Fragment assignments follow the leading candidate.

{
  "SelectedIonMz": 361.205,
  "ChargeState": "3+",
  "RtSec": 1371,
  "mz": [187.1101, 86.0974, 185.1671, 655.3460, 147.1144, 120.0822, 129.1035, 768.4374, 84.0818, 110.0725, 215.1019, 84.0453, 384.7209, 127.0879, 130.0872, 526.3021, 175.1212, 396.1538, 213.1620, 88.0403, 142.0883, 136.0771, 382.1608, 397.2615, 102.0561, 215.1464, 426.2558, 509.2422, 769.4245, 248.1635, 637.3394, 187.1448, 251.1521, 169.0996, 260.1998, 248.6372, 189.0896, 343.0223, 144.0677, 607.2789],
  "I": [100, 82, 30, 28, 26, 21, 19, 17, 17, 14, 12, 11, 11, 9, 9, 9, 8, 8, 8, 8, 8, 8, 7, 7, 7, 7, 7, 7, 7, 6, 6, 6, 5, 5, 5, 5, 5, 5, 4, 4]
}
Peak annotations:
147.1144: y1
260.1998: y2
397.2615: y3
526.3021: y4
655.3460: y5
768.4374: y6
384.7209: y6++
215.1019: b2
129.1035: y1-H2O
130.0872: y1-NH3
637.3394: y5-H2O
88.0403: a1
187.1101: a2
185.1671: internal VL-CO
213.1620: internal VL
251.1521: internal HL
396.1538: internal EEH
509.2422: internal LEEH
84.0453: Imm-E-H2O
84.0818: Imm-K-NH3
86.0974: Imm-L/I
102.0561: Imm-E
110.0725: Imm-H
Peptide: DVVLEEHLK, probability 0.99
Mods: none
Bonds covered: 7 of 8
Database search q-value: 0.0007
Protein: HEAT repeat-containing protein 1 (HEATR1, Q9H583)
Order not fixed by the main ion series: D1-V2

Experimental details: The sample was taken from Homo sapiens. Sample details: strain: HK-2; material: cells. Enzymatic digestion was performed using trypsin. The spectra come from Q Exactive, and fragmentation was by HCD.